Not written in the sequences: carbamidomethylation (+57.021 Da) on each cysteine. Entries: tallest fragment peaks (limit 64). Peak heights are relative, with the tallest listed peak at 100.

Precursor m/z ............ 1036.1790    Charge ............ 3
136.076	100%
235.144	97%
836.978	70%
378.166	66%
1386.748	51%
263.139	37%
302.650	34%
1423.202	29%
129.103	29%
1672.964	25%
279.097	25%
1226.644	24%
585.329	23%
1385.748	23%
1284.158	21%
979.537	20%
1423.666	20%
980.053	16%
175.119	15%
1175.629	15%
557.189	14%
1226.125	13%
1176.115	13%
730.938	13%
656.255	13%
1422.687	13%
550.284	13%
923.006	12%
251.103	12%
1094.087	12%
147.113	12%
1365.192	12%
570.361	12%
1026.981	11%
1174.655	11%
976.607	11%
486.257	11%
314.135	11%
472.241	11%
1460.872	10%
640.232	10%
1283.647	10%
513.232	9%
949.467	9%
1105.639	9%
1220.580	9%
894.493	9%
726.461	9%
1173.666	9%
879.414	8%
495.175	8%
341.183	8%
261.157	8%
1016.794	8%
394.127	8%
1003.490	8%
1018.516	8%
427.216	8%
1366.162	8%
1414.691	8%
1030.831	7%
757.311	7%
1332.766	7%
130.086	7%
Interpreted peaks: 147.113 y1 +K, 261.157 y3 +GG, 570.361 y6 +PVL, 726.461 y7 +R, 976.607 y9 +HL, 1105.639 y10 +E, 1332.766 y12 +NI, 1460.872 y13 +K, 730.938 y13²⁺, 1672.964 y15 +PD, 836.978 y15²⁺, 894.493 y16²⁺ +D, 923.006 y17²⁺ +G, 979.537 y18²⁺ +L, 1094.087 y20²⁺ +ND, 1175.629 y21²⁺ +Y, 1226.125 y22²⁺ +T, 1283.647 y23²⁺ +D, 1365.192 y24²⁺ +Y, 1422.687 y25²⁺ +D, 263.139 b2 +VY, 378.166 b3 +D, 656.255 b5 +YD, 757.311 b6 +T, 1423.666 b24²⁺, 129.103 y1-H2O, 130.086 y1-NH3, 1414.691 b24-H2O²⁺, 235.144 a2, 251.103 int(YD-CO), 279.097 int(YD), 341.183 int(PDK), 394.127 int(DYD), 495.175 int(DYDT), 557.189 int(YDYD), 136.076 immonium Y, 1284.158 y23²⁺+i
Assignment: VYDYDTYNDLGDPDKNIEHLRPVLGGK 0.99
Precursor mass error: +3.5 ppm
Cleavages seen: 18 of 26
Neutral mass: 3105.515 Da
Likely also present: VSGVEIVPDPIQSGKPATFK, 2+, precursor 1035.07. Ions: 472.241 b5, 585.329 b6, 1173.666 y11, 1385.748 y13

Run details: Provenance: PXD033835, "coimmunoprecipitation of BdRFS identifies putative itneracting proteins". The sample material stems from Brachypodium distachyon. Conditions of this sample: material: leaf; health: healthy; extract: co-immunoprecipitation eluate, in-gel trypsin digest. Protein digestion was performed with trypsin. Acquisition: HCD on Q Exactive HF.